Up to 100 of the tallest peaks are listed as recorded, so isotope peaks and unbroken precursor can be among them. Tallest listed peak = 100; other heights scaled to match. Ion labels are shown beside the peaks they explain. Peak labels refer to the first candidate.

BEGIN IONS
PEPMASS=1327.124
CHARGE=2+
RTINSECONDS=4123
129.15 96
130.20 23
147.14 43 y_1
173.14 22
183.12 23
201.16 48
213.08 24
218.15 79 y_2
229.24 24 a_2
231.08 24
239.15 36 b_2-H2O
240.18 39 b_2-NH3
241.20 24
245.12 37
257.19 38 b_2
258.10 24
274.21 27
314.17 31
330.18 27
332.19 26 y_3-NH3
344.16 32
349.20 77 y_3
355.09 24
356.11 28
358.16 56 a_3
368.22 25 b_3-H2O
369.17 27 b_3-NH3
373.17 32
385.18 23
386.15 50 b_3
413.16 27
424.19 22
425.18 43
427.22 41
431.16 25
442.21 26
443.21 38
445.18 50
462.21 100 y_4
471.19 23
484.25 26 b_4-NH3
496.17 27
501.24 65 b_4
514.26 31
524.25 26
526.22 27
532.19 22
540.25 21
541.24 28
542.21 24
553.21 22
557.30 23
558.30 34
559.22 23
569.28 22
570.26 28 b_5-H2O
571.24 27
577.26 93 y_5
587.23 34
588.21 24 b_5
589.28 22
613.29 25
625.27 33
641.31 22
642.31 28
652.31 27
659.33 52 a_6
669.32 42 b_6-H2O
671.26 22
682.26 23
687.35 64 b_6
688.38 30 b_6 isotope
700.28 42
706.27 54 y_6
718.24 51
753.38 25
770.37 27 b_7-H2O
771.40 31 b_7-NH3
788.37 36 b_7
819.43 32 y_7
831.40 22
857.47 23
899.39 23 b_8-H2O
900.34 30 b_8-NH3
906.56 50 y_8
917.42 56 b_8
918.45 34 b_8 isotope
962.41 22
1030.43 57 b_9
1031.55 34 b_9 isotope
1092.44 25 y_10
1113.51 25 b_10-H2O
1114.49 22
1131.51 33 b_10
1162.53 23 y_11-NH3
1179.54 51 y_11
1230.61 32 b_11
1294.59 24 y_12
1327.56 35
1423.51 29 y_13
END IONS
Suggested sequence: KQEDSVTELTVEDSGESLEDLMAK
Probability: 99%
Modified residues: none; Formula: C109H181N27O47S; Monoisotopic mass: 2652.2324 Da; Intensity explained: 51%; Bond coverage: 21 of 23; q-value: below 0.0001; Observed mass: 2652.233 Da

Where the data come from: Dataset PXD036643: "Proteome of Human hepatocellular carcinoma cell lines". Sample organism: Homo sapiens. Recorded for this sample: run type: fraction series; strain: HCCLM3; material: cultured cells; health: hepatocellular carcinoma; medium: DMEM with 10% fetal bovine serum; extract: whole-cell lysate tryptic peptides, high-pH reversed-phase fractionated; fraction: 1. Enzymatic digestion was performed using trypsin. Note that the data were acquired on Q Exactive HF with HCD fragmentation. MS2 resolution: low (0.5 m/z tolerance).